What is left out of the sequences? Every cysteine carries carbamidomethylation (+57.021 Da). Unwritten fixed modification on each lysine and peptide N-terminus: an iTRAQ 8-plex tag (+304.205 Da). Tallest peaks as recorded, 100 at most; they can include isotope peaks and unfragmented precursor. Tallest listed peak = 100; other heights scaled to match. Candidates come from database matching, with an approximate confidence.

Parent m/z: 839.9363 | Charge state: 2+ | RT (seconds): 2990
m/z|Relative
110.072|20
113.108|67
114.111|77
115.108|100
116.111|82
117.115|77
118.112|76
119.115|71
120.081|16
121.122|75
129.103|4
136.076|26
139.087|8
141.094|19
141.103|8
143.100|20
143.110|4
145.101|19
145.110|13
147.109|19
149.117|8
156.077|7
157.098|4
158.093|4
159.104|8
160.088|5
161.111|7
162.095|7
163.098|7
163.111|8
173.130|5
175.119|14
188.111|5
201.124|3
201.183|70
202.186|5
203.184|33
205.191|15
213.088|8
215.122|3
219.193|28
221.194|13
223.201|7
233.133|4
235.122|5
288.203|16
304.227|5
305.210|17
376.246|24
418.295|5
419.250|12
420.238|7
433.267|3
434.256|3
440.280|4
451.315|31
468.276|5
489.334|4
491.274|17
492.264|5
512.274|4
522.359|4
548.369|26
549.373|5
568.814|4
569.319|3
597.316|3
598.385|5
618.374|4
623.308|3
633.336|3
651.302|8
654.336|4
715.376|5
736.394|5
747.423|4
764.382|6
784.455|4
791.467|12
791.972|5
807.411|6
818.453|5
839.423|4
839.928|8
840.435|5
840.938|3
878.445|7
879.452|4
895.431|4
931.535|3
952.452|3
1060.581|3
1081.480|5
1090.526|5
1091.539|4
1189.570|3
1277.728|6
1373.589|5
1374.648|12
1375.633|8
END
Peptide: ADCLMGEFK - 90%
Modified residues: only the fixed ones | Chemical formula: C59[13C]14H119N17[15N]2O21S2 | Calculated mass: 1677.8680 Da | Mass error: -5.9 ppm | Intensity explained: 52% | Bond coverage: 8 of 8 | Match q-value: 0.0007 | Protein: Myoferlin (MYOF, Q9NZM1) | Precursor neutral mass: 1677.858 Da
Assignments: 113.108 reporter ion; 114.111 reporter ion; 115.108 reporter ion; 116.111 reporter ion; 117.115 reporter ion; 118.112 reporter ion; 119.115 reporter ion; 121.122 reporter ion; 305.210 tag ion; 376.246 b1; 451.315 y1; 491.274 b2; 598.385 y2; 623.308 a3; 651.302 b3; 736.394 a4; 764.382 b4; 784.455 y4; 895.431 b5; 952.452 b6; 1081.480 b7

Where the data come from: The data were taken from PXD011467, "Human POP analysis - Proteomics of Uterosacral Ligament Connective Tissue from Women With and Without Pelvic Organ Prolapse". Source organism: Homo sapiens. Recorded for this sample: material: uterosacral ligament connective tissue. Digestion of the proteins employed trypsin. MS instrument: Q Exactive.